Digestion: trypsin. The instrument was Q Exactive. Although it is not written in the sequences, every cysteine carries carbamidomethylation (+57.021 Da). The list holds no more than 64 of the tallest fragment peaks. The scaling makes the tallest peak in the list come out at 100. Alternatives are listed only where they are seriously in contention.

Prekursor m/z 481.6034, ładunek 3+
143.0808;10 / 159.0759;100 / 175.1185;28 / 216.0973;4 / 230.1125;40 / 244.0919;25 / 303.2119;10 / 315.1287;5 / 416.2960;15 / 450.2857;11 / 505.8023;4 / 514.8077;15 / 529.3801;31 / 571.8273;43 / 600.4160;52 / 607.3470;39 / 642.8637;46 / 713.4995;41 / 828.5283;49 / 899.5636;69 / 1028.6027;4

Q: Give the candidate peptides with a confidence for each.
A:
#1 ASAANAEDLALIKR	95%

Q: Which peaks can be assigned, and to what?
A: int. AA at 143.0808, b2+ at 159.0759, y1+ at 175.1185, b3+ at 230.1125, y2+ at 303.2119, int. NAE at 315.1287, y3+ at 416.2960, y9-H2O++ at 505.8023, y9++ at 514.8077, y4+ at 529.3801, y10++ at 571.8273, y5+ at 600.4160, y11++ at 607.3470, y12++ at 642.8637, y6+ at 713.4995, y7+ at 828.5283, y9+ at 1028.6027

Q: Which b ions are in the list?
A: b2 and b3.